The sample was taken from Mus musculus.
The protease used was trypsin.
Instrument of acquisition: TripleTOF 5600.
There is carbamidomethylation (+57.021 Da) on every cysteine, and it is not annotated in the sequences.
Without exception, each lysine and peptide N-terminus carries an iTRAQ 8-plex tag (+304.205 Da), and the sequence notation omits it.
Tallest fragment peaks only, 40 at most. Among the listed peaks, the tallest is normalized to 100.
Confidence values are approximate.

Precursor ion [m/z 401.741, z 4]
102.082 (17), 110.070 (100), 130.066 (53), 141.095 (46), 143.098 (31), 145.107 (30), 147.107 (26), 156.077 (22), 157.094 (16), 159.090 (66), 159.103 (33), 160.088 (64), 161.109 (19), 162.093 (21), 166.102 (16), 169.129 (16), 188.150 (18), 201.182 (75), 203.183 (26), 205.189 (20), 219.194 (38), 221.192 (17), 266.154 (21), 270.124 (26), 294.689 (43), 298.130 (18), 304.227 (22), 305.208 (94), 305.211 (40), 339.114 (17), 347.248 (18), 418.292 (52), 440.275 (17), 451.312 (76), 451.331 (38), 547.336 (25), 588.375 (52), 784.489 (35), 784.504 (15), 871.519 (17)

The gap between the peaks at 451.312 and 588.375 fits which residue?
The match is histidine (H): gap 137.063, residue mass 137.059.

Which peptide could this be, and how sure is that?
LEWSPVHK
Certainty: almost certain, 99%

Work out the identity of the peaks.
y1 +K 451.312
y2 +H 588.375
y2(2+) 294.689
y4 +PV 784.489
y5 +S 871.519
b1 +L 418.292
b2 +E 547.336
imm H 110.070
imm W 159.090
cleaved tag 305.208

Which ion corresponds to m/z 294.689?
That peak, m/z 294.689, is y2(2+): the last 2 residues (HK), charge 2+.

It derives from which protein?
V-type proton ATPase subunit H (Atp6v1h, Q8BVE3), residues 364 to 371.